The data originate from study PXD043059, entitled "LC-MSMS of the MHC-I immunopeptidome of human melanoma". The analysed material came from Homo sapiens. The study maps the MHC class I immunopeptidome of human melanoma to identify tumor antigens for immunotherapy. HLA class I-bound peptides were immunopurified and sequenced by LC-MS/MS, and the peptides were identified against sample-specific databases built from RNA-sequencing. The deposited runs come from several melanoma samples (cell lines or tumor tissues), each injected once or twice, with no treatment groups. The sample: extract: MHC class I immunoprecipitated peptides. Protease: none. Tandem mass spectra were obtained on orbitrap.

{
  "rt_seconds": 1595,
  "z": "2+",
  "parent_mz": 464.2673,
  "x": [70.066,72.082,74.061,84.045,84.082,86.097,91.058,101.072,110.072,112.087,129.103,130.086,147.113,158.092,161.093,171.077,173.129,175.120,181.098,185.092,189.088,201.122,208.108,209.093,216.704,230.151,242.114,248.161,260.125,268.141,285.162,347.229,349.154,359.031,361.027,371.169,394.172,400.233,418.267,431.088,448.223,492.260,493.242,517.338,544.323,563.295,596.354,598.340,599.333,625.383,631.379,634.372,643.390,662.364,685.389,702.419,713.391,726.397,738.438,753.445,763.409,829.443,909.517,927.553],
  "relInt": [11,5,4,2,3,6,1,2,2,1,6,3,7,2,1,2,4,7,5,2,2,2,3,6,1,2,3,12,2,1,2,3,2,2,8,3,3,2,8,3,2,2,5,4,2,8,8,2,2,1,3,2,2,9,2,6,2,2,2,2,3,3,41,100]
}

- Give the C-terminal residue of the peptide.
  K (lysine).

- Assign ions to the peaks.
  {"y1": 147.113, "y2": 248.161, "y3": 347.229, "y4": 418.267, "y5": 517.338, "y6": 631.379, "y7": 702.419, "y1-H2O": 129.103, "y1-NH3": 130.086, "y2-H2O": 230.151, "y4-NH3++": 201.122, "y7-NH3": 685.389, "b2-H2O": 208.108, "b2-NH3": 209.093, "b4-NH3": 394.172, "b5-H2O": 492.260, "b5-NH3": 493.242, "b6-H2O": 563.295, "b7-H2O": 662.364, "b8-H2O": 763.409, "a1": 101.072, "imm(P)": 70.066, "imm(V)": 72.082, "imm(T)": 74.061, "imm(Q-NH3)": 84.045, "imm(K-NH3)": 84.082}

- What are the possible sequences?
  QPANVAVTK
ID confidence: 99%

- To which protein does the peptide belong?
  Rho GTPase-activating protein 39 (ARHGAP39, Q9C0H5), residues 1023 to 1031.

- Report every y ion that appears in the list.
  y1, y2, y3, y4, y5, y6 and y7.